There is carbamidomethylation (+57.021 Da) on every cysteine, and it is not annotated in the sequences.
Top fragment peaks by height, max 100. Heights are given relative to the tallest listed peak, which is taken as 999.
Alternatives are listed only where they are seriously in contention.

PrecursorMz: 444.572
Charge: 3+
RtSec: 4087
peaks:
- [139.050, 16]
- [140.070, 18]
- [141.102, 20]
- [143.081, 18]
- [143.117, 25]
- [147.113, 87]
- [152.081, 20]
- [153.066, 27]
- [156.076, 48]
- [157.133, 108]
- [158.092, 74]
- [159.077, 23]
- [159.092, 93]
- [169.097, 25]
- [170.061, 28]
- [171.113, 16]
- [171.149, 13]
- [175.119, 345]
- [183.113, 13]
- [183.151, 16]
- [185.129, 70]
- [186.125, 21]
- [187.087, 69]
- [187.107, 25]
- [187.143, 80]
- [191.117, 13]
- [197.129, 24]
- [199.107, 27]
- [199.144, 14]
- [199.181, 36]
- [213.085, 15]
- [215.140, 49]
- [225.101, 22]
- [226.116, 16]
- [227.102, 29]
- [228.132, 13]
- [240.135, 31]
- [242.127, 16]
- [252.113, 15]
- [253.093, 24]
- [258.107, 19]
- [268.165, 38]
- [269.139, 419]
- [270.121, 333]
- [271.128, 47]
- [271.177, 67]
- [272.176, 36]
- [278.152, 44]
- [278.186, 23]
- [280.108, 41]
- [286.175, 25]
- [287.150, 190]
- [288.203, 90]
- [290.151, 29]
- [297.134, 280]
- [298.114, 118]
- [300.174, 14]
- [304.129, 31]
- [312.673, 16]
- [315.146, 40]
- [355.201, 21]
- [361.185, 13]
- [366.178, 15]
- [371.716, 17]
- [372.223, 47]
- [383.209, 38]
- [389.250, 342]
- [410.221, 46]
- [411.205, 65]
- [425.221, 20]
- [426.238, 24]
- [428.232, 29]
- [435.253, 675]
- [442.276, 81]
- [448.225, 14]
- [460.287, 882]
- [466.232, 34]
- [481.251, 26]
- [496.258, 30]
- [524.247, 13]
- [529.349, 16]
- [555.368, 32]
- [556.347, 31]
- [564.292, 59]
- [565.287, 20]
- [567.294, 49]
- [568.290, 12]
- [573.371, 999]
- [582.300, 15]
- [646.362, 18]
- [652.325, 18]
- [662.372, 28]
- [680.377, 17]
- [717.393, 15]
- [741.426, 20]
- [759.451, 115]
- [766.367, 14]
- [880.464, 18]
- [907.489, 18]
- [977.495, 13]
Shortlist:
1) PEKPAELAAFMK	0.90
Modifications: none; Calculated monoisotopic mass: 1330.6955 Da; Backbone bonds with an ion: 9 of 11; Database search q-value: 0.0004; Taxon: Cupriavidus metallidurans; Precursor neutral mass: 1330.694 Da; Order taken from the database: P1-E2, A5-E6
Marked peaks: y1 at 147.113, b3-H2O++ at 169.097, a2 at 199.107, b2 at 227.102, y2 at 278.152, b3 at 355.201, b7++ at 383.209, b8-NH3++ at 410.221, y3 at 425.221, y4 at 496.258, y5 at 567.294, b6 at 652.325, y6 at 680.377, y8 at 880.464, b9 at 907.489, y9 at 977.495

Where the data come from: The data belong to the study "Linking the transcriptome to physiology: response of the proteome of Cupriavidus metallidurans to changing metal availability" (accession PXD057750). The specimen is from Cupriavidus metallidurans CH34. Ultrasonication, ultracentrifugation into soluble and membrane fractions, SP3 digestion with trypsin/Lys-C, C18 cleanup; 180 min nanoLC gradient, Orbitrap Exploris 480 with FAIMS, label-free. Peptides were produced with trypsin as the protease. These are HCD spectra acquired on Orbitrap Exploris 480.